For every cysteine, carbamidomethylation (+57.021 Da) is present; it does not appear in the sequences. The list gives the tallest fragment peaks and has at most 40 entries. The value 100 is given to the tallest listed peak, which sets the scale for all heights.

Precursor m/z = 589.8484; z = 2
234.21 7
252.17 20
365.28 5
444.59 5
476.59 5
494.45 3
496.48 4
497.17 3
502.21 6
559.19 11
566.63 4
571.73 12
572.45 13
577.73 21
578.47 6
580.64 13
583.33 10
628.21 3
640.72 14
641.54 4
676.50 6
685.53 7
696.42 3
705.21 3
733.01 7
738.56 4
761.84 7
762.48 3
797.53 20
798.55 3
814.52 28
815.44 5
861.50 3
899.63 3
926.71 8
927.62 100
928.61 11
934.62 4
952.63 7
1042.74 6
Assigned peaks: {"y2 +PK[+8.0142]": 252.17, "y3 +I": 365.28, "y4 +E": 494.45, "y7 +YR[+10.0083]E": 952.63, "b5": 685.53, "b6 +E": 814.52, "b7 +I": 927.62, "y2-18": 234.21, "y7-18": 934.62, "b6-17": 797.53, "a7": 899.63, "parent-18^2": 580.64, "b6-17+i": 798.55, "b6+i": 815.44, "b7+i": 928.61}
ID: LIYR[+10.0083]EEIPK[+8.0142] [near certain, 99%]
Molecular formula: C42[13C]12H89N7[15N]6O15
Mass error: -0.3 ppm
Share of listed intensity explained: 58%
Backbone bonds with an ion: 4 of 8
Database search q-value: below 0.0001
Measured neutral mass: 1177.682 Da

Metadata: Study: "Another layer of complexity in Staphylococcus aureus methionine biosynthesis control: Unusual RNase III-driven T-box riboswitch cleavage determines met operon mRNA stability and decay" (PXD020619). Organism of origin: Staphylococcus aureus subsp. aureus str. Newman. Sample details: strain: Newman; material: cells; medium: chemically defined medium without methionine; treatment: methionine addition after methionine deprivation; dose: 10 mM methionine. Protein cleavage by trypsin. Fragment m/z values are accurate only to about 0.5.